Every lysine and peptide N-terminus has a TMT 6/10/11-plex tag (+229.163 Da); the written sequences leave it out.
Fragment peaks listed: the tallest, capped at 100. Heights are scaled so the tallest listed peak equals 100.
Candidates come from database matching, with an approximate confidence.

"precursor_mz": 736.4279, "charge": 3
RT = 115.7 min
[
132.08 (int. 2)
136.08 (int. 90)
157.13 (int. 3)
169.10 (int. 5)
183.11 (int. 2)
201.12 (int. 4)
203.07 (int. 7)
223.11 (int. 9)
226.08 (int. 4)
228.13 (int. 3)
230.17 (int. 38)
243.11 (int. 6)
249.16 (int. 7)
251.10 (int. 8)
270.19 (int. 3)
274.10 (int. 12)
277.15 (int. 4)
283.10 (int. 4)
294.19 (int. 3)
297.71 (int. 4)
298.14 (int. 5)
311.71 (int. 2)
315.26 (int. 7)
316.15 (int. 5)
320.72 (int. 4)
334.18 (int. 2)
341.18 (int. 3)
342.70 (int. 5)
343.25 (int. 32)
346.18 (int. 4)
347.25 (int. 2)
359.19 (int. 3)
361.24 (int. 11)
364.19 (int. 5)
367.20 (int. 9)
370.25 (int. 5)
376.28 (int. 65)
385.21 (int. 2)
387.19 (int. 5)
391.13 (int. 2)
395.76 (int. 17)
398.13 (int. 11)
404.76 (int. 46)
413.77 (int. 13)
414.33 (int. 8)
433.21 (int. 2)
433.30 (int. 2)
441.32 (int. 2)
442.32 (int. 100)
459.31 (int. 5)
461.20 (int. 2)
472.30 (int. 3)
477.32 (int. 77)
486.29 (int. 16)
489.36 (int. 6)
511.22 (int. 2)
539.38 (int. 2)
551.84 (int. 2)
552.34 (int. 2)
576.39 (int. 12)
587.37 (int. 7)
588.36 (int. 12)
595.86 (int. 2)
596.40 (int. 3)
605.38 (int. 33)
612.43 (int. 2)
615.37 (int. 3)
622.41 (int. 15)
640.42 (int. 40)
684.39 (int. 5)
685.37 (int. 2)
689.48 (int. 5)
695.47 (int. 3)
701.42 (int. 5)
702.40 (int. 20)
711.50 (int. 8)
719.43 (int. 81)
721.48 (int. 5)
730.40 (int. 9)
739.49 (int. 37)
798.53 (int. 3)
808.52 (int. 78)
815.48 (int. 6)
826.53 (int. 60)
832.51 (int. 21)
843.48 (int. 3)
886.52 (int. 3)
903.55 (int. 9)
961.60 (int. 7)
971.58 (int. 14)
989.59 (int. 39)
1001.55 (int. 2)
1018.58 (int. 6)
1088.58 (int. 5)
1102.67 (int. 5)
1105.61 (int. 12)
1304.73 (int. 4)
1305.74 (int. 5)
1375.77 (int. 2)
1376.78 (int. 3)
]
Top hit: LVPTVSYISDAINQTK [very high]
Mods: only the fixed ones
Molecular formula: C94[13C]8H169N21[15N]2O30
Mass error: +0.2 ppm
Cleavages seen: 15 of 15
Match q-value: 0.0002
Source protein: Acyl-coenzyme A oxidase 1 (Acox1, Q7KML2)
Location: 461-476
Stretches of unproven order: none
Peaks accounted for: 136.08 imm Y | 183.11 TV-H2O internal | 201.12 TV internal | 203.07 SD internal | 223.11 SY-CO internal | 228.13 IN internal | 230.17 intact tag | 243.11 NQ internal | 249.16 YI-CO internal | 251.10 SY internal | 274.10 SDA internal | 277.15 YI internal | 294.19 y3-H2O++ | 298.14 ISD-H2O internal | 315.26 a1 | 316.15 ISD internal | 343.25 b1 | 346.18 SYI-H2O internal | 364.19 SYI internal | 376.28 y1 | 385.21 PTVS internal | 387.19 ISDA internal | 414.33 a2 | 442.32 b2 | 459.31 y2-H2O | 477.32 y2 | 539.38 b3 | 587.37 y3-H2O | 588.36 y3-NH3 | 605.38 y3 | 612.43 a4 | 622.41 b4-H2O | 640.42 b4 | 701.42 y4-H2O | 702.40 y4-NH3 | 711.50 a5 | 719.43 y4 | 721.48 b5-H2O | 739.49 b5 | 798.53 a6 | 808.52 b6-H2O | 815.48 y5-NH3 | 826.53 b6 | 832.51 y5 | 886.52 y6-NH3 | 903.55 y6 | 961.60 a7 | 971.58 b7-H2O | 989.59 b7 | 1001.55 y7-NH3 | 1018.58 y7 | 1088.58 y8-NH3 | 1102.67 b8 | 1105.61 y8 | 1304.73 b10 | 1305.74 b10 isotope | 1375.77 b11 | 1376.78 b11 isotope

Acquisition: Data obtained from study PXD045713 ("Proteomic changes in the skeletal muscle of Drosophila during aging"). Sample species: Drosophila melanogaster. Conditions of this sample: run type: fraction series; strain: w1118; material: thorax (skeletal muscle), male; mixed conditions: age 1 week and 8 weeks; fraction: 14. Proteins were cut into peptides with trypsin. Fragmentation was carried out by HCD, with Orbitrap Fusion as the instrument.